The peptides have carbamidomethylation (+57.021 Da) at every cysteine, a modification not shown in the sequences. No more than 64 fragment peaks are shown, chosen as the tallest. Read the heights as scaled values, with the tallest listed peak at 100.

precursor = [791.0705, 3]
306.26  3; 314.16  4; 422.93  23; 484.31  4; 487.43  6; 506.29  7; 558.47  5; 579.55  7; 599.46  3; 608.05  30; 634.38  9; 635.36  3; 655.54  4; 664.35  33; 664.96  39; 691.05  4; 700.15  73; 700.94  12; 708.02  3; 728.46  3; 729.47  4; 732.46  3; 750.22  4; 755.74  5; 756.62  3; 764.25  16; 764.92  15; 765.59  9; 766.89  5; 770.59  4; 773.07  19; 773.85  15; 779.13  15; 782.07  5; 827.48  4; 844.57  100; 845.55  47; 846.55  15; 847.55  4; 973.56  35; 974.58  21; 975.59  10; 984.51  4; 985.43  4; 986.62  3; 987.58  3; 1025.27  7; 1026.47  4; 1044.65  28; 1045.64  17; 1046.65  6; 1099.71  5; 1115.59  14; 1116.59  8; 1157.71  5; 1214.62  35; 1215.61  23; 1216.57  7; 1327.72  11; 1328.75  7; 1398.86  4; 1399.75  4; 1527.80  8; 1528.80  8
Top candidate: LAADLDNSWEVLAEPIQTVMR (0.99)
Modified residues: none
Precursor mass error: +0.3 ppm
Matched intensity: 72%
Bond coverage: 9 of 20
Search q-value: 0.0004
Taxon: Chlamydomonas reinhardtii
Order not fixed by the main ion series: L1-L5, D6-E10, P15-I16, T18-V19, M20-R21
What each peak is:
844.57  y7
700.15  b13(2+)
845.55  y7 isotope
973.56  y8
1214.62  b11
664.35  b12(2+)
608.05  b11(2+)
1044.65  y9
422.93  y7(2+)
1215.61  b11 isotope
974.58  y8 isotope
1045.64  y9 isotope
764.25  b14(2+)
1115.59  b10
1327.72  b12
634.38  y5
1527.80  b14
1116.59  b10 isotope
1528.80  b14 isotope
579.55  y10(2+)
1328.75  b12 isotope
506.29  y4
487.43  y8(2+)
558.47  b10(2+)
1157.71  y10
827.48  y7-17
1398.86  b13
655.54  b12-18(2+)
729.47  y6-18
484.31  b5
1399.75  b13 isotope
691.05  b13-18(2+)
306.26  y2
635.36  y5 isotope

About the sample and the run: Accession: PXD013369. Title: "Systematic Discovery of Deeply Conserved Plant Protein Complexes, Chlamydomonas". The biological material was derived from Chlamydomonas reinhardtii. The sample was digested using trypsin. Low-resolution MS/MS; allow 0.5 m/z on fragment masses.